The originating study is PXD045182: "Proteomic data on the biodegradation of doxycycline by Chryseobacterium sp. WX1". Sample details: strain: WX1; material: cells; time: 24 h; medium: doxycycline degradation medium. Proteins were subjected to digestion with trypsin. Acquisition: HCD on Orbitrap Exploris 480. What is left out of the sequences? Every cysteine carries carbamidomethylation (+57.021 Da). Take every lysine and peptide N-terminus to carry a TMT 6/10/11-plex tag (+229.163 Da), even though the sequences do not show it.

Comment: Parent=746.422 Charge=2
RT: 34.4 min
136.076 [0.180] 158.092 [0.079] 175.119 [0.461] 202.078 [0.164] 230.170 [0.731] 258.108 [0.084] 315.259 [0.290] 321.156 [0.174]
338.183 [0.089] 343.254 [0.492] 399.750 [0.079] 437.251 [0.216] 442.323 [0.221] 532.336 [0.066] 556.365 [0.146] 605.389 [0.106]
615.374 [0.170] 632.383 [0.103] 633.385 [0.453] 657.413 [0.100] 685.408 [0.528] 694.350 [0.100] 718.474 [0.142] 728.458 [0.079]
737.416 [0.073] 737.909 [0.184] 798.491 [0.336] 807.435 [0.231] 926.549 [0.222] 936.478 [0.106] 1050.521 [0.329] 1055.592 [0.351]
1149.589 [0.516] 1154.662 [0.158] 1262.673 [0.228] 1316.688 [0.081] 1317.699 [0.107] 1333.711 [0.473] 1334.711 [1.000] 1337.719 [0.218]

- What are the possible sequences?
  LVNEIQEVYR
Certainty: 99%
Could also be: none found

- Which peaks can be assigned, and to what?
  {"y1": 175.119, "y2": 338.183, "y3": 437.251, "y5": 694.350, "y6": 807.435, "y7": 936.478, "y8": 1050.521, "y9": 1149.589, "b1": 343.254, "b2": 442.323, "b3": 556.365, "b4": 685.408, "b5": 798.491, "b6": 926.549, "b7": 1055.592, "b8": 1154.662, "y1-NH3": 158.092, "y2-NH3": 321.156, "a1": 315.259, "a4": 657.413, "parent-H2O^2": 737.416, "parent-NH3^2": 737.909, "int(QE)": 258.108, "imm(Y)": 136.076, "intact tag": 230.170}

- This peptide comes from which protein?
  DNA-directed RNA polymerase subunit beta' (rpoC, A0A1Z3W9B4, Chryseobacterium indologenes), residues 1232 to 1241; the same sequence is also encoded elsewhere (other genes: 1).

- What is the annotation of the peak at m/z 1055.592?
  The ion b7 accounts for m/z 1055.592: the first 7 residues (LVNEIQE), charge 1+.

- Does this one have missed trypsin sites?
  No, none.

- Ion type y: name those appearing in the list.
  y1, y2, y3, y5, y6, y7, y8 and y9.